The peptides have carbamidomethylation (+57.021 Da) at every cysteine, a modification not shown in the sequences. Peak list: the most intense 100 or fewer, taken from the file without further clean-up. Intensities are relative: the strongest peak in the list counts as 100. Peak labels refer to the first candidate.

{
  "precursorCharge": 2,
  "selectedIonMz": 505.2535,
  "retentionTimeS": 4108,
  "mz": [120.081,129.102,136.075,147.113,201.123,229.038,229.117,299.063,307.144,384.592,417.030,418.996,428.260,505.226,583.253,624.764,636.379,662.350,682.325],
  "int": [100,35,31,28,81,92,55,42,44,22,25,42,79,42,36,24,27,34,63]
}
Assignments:
120.081 imm F
129.102 y1-H2O
147.113 y1
201.123 a2
229.117 b2
307.144 y2
583.253 y4
682.325 y5
Top candidate: DLVVFECK [99%]
Formula: C45H72N10O14S; Calculated mass: 1008.4950 Da; Precursor mass error: -2.5 ppm; Backbone bonds with an ion: 5 of 7; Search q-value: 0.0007; Measured neutral mass: 1008.492 Da

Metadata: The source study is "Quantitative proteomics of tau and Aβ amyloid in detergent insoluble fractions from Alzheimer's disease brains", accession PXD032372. Sampled organism(s): Homo sapiens. Sample conditions: material: frontal cortex; clinical group: Alzheimer's disease. The protein sample was treated with trypsin for digestion. Mass spectrometer: Orbitrap Eclipse. Fragmentation method: HCD.